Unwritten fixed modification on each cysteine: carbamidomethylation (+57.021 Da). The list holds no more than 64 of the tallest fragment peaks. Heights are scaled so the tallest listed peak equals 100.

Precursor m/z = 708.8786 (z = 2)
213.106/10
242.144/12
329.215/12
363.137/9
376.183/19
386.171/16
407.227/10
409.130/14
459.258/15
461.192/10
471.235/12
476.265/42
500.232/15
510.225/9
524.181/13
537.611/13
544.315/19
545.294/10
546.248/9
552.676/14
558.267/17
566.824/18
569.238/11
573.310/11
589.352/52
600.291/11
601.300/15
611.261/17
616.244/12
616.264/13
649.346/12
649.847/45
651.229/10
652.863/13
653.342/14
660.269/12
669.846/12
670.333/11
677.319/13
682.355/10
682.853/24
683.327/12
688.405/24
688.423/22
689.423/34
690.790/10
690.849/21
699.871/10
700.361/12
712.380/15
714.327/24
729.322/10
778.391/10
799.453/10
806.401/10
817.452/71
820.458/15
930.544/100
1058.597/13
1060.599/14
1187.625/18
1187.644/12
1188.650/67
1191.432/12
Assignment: TQEQLEVLESLK, secure
Precursor mass error: -5.7 ppm; Intensity explained: 38%; Cleavages seen: 7 of 11; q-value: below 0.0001; Measured neutral mass: 1415.743 Da; Order not fixed by the main ion series: T1-Q2, E9-K12
What each peak is: 476.27 is y4, 589.35 is y5, 688.42 is y6, 817.45 is y7, 930.54 is y8, 1058.60 is y9, 1187.64 is y10, 600.29 is b5, 729.32 is b6, 329.22 is y3-H2O, 799.45 is y7-H2O, 649.35 is y11-H2O²⁺, 649.85 is y11-NH3²⁺, 699.87 is parent-H2O²⁺, 700.36 is parent-NH3²⁺, 500.23 is internal-EQLE

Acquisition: Conditions of this sample: organism: Macaca fascicularis; material: sperm. The protein sample was treated with trypsin for digestion. Spectra were acquired on timsTOF Pro.